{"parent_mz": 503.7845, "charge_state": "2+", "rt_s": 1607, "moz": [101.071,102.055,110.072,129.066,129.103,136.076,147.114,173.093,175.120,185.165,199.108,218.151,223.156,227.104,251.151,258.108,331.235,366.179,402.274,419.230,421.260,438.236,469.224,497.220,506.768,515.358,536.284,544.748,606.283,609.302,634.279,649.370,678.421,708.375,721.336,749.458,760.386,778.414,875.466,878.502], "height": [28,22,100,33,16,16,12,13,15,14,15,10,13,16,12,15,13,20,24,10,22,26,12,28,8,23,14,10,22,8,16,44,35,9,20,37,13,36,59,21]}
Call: GAEAYLALAK
Estimated confidence: 99%
Mods: none | Elemental formula: C46H75N11O14 | Calculated mass: 1005.5495 Da | Mass error: +4.9 ppm | Explained intensity: 36% | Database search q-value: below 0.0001 | Source protein: ParA family protein (DVU_3358, Q725R6) | Residues: 252-261 | Order not shown by the fragments: G1-A2
Interpreted peaks: 101.071 is a2, 102.055 is E immonium, 129.066 is b2, 129.103 is y1-H2O, 136.076 is Y immonium, 147.114 is y1, 218.151 is y2, 258.108 is b3, 331.235 is y3, 402.274 is y4, 419.230 is internal AYLA, 515.358 is y5, 678.421 is y6, 749.458 is y7, 878.502 is y8
Another precursor seems to contribute: HLDMHPELDFVR/3 at m/z 503.58, with 175.120 is y1, 251.151 is b2, 366.179 is b3, 421.260 is y3, 497.220 is b4, 536.284 is y4, 634.279 is b5, 649.370 is y5, 778.414 is y6, 875.466 is y7

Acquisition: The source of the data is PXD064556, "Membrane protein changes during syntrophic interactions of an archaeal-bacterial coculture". The study covers Nitratidesulfovibrio vulgaris str. Hildenborough and Methanococcus maripaludis S2. Sample details: material: whole cells; medium: CCMA medium, anaerobic, 37 °C; time: stationary phase. Cleavage enzyme: trypsin. The peptide ions were fragmented by HCD; the mass spectrometer was Orbitrap Exploris 480.